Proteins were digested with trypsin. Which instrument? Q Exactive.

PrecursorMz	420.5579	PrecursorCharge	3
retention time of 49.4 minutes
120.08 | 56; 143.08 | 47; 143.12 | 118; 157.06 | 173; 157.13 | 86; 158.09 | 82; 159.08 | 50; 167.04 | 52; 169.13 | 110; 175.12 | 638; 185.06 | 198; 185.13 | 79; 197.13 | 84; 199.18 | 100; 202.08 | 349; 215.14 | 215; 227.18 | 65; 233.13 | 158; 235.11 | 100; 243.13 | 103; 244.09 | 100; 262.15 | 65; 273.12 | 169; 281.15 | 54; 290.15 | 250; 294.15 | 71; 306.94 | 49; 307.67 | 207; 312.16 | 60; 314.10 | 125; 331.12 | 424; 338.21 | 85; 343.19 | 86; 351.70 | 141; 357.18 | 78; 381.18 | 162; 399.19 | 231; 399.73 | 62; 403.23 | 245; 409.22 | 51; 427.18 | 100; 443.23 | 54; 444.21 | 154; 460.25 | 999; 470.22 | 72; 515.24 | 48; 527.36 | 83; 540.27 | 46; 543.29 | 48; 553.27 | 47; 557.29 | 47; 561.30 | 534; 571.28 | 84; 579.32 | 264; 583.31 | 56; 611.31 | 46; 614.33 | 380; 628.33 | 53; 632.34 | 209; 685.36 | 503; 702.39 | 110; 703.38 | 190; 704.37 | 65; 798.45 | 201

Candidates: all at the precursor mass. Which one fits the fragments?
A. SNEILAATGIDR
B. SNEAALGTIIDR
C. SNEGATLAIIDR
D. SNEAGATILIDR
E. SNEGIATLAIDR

Final answer: A, SNEILAATGIDR. Matched b and y ion counts: 12 for A, 5 for B, 5 for C, 5 for D and 5 for E.

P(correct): 0.99
Interpreted peaks: 175.12: y(1); 290.15: y(2); 403.23: y(3); 460.25: y(4); 561.30: y(5); 281.15: y(5) 2+; 632.34: y(6); 202.08: b(2); 331.12: b(3); 444.21: b(4); 557.29: b(5); 628.33: b(6); 158.09: y(1)-NH3; 273.12: y(2)-NH3; 443.23: y(4)-NH3; 543.29: y(5)-H2O; 614.33: y(6)-H2O; 307.67: y(6)-H2O 2+; 685.36: y(7)-H2O; 343.19: y(7)-H2O 2+; 798.45: y(8)-H2O; 399.73: y(8)-H2O 2+; 185.06: b(2)-NH3; 314.10: b(3)-NH3; 427.18: b(4)-NH3; 540.27: b(5)-NH3; 611.31: b(6)-NH3; 143.08: int(AA); 157.13: int(LA-CO); 159.08: int(TG); 185.13: int(LA); 199.18: int(IL-CO); 215.14: int(EI-CO); 227.18: int(IL); 243.13: int(EI); 244.09: int(NE); 357.18: int(NEI)